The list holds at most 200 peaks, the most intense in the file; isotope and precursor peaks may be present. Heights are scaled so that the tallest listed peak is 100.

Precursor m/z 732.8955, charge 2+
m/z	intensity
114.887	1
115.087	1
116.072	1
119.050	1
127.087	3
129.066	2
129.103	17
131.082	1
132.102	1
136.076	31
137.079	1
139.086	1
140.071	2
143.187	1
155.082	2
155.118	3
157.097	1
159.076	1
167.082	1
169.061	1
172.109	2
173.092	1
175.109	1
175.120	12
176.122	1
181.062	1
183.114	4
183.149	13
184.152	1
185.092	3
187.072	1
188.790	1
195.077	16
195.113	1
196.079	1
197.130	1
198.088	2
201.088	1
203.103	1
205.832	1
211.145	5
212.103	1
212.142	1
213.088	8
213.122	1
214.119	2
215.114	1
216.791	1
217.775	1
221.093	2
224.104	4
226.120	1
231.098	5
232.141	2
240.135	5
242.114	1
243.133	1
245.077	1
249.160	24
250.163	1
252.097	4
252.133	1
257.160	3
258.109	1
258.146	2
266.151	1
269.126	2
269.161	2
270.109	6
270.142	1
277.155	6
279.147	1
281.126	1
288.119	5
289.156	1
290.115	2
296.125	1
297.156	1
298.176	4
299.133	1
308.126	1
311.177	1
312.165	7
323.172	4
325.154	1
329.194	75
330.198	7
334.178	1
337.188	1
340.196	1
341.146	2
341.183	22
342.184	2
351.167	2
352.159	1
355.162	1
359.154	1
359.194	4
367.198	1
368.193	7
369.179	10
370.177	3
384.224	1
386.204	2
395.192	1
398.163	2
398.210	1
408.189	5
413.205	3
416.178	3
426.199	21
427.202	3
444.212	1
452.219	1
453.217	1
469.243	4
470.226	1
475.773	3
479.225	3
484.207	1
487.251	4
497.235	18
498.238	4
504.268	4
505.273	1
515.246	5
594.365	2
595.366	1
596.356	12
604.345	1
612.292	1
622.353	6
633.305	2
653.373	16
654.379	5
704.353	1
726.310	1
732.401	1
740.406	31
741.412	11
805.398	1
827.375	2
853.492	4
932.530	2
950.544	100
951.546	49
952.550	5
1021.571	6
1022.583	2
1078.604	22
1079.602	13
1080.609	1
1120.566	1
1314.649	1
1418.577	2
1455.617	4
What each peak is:
| m/z | ion |
|---|---|
| 175.120 | y1 +R |
| 232.141 | y2 +G |
| 329.194 | y3 +P |
| 596.356 | y6 +PGI |
| 653.373 | y7 +G |
| 740.406 | y8 +S |
| 853.492 | y9 +I |
| 950.544 | y10 +P |
| 475.773 | y10++ |
| 1021.571 | y11 +A |
| 1078.604 | y12 +G |
| 231.098 | b2 +ET |
| 288.119 | b3 +G |
| 444.212 | b5 +VG |
| 515.246 | b6 +A |
| 612.292 | b7 +P |
| 215.114 | y2-NH3 |
| 312.165 | y3-NH3 |
| 932.530 | y10-H2O |
| 213.088 | b2-H2O |
| 270.109 | b3-H2O |
| 369.179 | b4-H2O |
| 426.199 | b5-H2O |
| 497.235 | b6-H2O |
| 203.103 | a2 |
| 487.251 | a6 |
| 127.087 | internal-GP-CO |
| 129.066 | internal-GA |
| 129.103 | internal-GV-CO |
| 131.082 | internal-TG-CO |
| 155.082 | internal-GP |
| 157.097 | internal-GV |
| 159.076 | internal-TG |
| 183.149 | internal-PI-CO |
| 211.145 | internal-PI |
| 212.103 | internal-GPG |
| 214.119 | internal-GVG |
| 224.104 | internal-SGP-H2O |
| 226.120 | internal-GAP |
| 240.135 | internal-TGV-H2O |
| 242.114 | internal-SGP |
| 258.146 | internal-TGV |
| 298.176 | internal-PIS |
| 176.122 | y1 isotope |
| 184.152 | internal-PI-CO isotope |
| 330.198 | y3 isotope |
| 427.202 | b5-H2O isotope |
| 498.238 | b6-H2O isotope |
| 654.379 | y7 isotope |
| 741.412 | y8 isotope |
| 951.546 | y10 isotope |
| 952.550 | y10 2nd isotope |
| 1022.583 | y11 isotope |
| 1079.602 | y12 isotope |
| 1080.609 | y12 2nd isotope |
Peptide candidates: {"ETGVGAPISGPGIPGR": "99%"}
PTMs: none; Chemical formula: C63H105N19O21; Calculated monoisotopic mass: 1463.7732 Da; Bond coverage: 12 of 15; Protein match: Chitinase-3-like protein 1 (CHI3L1, P36222); Species: Homo sapiens; Order taken from the database: E1-T2, P11-I13

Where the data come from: The material is from Homo sapiens. The method of fragmentation was HCD.